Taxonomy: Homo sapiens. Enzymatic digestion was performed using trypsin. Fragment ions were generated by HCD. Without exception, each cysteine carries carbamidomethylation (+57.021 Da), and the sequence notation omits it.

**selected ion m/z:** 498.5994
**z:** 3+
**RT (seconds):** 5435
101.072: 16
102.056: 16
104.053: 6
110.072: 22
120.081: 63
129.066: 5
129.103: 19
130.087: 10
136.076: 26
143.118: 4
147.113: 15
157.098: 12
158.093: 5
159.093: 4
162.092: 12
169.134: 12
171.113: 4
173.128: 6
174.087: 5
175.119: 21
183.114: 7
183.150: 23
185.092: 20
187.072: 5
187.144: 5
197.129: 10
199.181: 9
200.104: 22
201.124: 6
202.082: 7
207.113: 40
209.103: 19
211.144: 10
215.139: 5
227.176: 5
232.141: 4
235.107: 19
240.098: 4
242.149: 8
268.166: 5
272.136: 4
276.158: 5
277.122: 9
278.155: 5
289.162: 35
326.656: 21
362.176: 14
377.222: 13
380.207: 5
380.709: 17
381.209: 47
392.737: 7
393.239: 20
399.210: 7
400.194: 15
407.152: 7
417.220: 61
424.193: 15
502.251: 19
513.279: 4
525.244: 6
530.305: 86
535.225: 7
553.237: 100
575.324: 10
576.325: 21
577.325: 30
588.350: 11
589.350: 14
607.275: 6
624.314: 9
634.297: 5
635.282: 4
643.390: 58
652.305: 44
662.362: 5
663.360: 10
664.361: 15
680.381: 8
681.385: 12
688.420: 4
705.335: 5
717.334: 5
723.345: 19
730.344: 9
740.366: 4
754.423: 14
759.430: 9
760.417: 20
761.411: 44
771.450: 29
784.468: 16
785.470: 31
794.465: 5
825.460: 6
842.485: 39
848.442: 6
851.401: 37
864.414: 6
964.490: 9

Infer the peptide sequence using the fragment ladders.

The precursor's neutral mass is 1492.776 Da, given m/z 498.5994 and charge 3+.

For the y series, read from the C-terminus and start from water plus a proton (19.018):
y1 175.119: +156.101 = R
y2 232.141: +57.022 = G
y3 289.162: +57.021 = G
y4 417.220: +128.058 = Q
y5 530.305: +113.085 = L/I
y6 643.390: +113.085 = L/I
y7 771.450: +128.060 = Q
y8 842.485: +71.035 = A
The whole peptide (MH+) lies 651.30 above the last y ion, matching an open gap

The b series is read from the N-terminus and starts from a proton (1.007):
b2 209.103: +208.096 = a gap consistent with A + H
b4 424.193: +215.090 = a gap consistent with N + T, or Q + S
b5 553.237: +129.044 = E
b6 652.305: +99.068 = V
b7 723.345: +71.040 = A
b8 851.401: +128.056 = Q
b9 964.490: +113.089 = L/I

What the steps support is (208.096 Da)(215.090 Da)EVAQLLQGGR; they leave the rest open. Read L as L or I.

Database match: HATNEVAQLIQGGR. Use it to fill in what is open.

208.096: HA, 208.096 by calculation
215.090: TN, 215.091 by calculation
Whole peptide: calculated 1492.775 Da, measured 1492.776.

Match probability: 0.99
Interpreted peaks: imm Q at 101.07 | imm E at 102.06 | imm H at 110.07 | int VA-CO at 143.12 | y1-NH3 at 158.09 | int VA at 171.11 | y1 at 175.12 | int LI-CO at 199.18 | int AQ at 200.10 | b2 at 209.10 | int LI at 227.18 | y2 at 232.14 | int QL at 242.15 | y3-NH3 at 272.14 | b5++ at 277.12 | y3 at 289.16 | b6++ at 326.66 | b7++ at 362.18 | y4-H2O at 399.21 | y4-NH3 at 400.19 | y4 at 417.22 | b4 at 424.19 | y5-NH3 at 513.28 | a5 at 525.24 | y5 at 530.31 | b5-H2O at 535.23 | b5 at 553.24 | a6 at 624.31 | b6-H2O at 634.30 | b6-NH3 at 635.28 | y6 at 643.39 | b6 at 652.31 | b7-H2O at 705.34 | b7 at 723.35 | y7-NH3 at 754.42 | y7 at 771.45 | y8-NH3 at 825.46 | y8 at 842.49 | b8 at 851.40 | b9 at 964.49